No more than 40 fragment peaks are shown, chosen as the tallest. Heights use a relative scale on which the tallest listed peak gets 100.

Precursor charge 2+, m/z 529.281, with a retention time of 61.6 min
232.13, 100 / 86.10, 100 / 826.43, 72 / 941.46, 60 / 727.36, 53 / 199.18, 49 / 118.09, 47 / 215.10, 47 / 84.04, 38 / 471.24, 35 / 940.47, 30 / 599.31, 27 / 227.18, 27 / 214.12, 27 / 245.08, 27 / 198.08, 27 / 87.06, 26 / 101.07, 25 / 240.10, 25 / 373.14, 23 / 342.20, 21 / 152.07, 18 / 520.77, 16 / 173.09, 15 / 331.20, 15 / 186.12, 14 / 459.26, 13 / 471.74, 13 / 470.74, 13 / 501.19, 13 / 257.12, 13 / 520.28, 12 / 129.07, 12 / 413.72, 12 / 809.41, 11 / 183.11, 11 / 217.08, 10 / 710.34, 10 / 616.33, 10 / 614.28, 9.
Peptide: LLDEQQVNV (99%)
Modified residues: none; Formula: C45H76N12O17; Share of listed intensity explained: 79%; Cleavages seen: 7 of 8; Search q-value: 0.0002; Source protein: DNA-binding protein inhibitor ID-1 (ID1, P41134); Position in protein: 56-64; Species: Homo sapiens
Fragment assignments: {"118.09": "y1", "232.13": "y2", "331.20": "y3", "459.26": "y4", "227.18": "b2", "342.20": "b3", "471.24": "b4", "599.31": "b5", "727.36": "b6", "826.43": "b7", "940.47": "b8", "214.12": "y2-H2O", "215.10": "y2-NH3", "710.34": "b6-NH3", "809.41": "b7-NH3", "199.18": "a2", "520.28": "precursor-H2O 2+", "217.08": "DE-CO internal", "245.08": "DE internal", "257.12": "QQ internal", "373.14": "DEQ internal", "501.19": "DEQQ internal", "84.04": "E-H2O immonium", "86.10": "L/I immonium", "87.06": "N immonium", "101.07": "Q immonium", "520.77": "precursor-H2O 2+ M+1"}

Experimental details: Biological source: Homo sapiens. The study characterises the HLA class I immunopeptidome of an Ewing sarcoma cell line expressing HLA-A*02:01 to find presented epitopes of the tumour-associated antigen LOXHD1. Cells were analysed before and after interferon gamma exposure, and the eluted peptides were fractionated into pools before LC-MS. Sample conditions: run type: fraction series; strain: SK-N-MC expressing HLA-A*02:01; material: cells; health: Ewing sarcoma; treatment: interferon gamma; dose: 100 IU/mL; time: 24 h; extract: HLA class I peptides (bb7.2 immunoprecipitation); fraction: 6. Sample preparation did not include digestion with a protease. Spectra were acquired by HCD fragmentation; the instrument was Orbitrap Fusion.